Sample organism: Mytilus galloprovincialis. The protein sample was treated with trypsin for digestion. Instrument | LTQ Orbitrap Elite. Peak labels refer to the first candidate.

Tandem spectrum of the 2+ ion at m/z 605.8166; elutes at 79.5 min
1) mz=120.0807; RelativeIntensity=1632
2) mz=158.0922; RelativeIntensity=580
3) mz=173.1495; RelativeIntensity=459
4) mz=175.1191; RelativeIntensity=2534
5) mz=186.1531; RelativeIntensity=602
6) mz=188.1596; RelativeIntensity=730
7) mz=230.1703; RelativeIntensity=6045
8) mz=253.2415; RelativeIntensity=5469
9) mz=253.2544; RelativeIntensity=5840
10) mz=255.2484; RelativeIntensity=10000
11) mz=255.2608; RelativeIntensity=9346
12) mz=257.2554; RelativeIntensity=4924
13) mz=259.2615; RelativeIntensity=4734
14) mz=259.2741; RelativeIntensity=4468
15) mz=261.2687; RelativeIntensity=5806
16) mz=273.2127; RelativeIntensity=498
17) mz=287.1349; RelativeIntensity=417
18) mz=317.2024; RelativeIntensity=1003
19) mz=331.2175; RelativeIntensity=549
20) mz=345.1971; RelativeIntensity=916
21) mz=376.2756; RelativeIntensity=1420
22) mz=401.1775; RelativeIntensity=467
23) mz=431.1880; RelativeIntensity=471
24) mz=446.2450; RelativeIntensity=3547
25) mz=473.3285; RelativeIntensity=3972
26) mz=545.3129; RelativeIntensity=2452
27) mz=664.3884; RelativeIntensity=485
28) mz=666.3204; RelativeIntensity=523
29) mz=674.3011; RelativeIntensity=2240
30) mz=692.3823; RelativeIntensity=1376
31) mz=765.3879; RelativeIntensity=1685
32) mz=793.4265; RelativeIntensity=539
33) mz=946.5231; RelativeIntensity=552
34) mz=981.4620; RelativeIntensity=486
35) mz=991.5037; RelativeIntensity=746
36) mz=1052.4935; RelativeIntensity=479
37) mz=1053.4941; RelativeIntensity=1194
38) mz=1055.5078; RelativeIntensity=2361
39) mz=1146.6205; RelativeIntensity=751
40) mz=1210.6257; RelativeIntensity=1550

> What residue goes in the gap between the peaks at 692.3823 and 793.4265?
Subtraction gives 101.0442, which matches the residue mass of threonine (T) (101.0477).

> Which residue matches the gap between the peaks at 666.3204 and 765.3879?
Peak-to-peak difference 99.0675; matches valine (V), residue mass 99.0684.

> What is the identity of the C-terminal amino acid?
R, that is, arginine.

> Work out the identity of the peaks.
y(1) +R at 175.1191, y(5) at 666.3204, y(6) +V at 765.3879, b(1) +(tmt)-T at 331.2175, b(2) +D at 446.2450, b(3) +V at 545.3129, b(4) +F at 692.3823, b(5) +T at 793.4265, y(1)-NH3 at 158.0922, y(2)-NH3 at 287.1349, y(3)-NH3 at 401.1775, a(4) at 664.3884, prec at 1210.6257, immonium F at 120.0807, cleaved tag at 230.1703

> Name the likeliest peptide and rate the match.
(tmt)-TDVFTNER (very strong)

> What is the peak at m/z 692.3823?
m/z 692.3823 is assigned as b(4), that is, the first 4 residues (TDVF), charge 1+.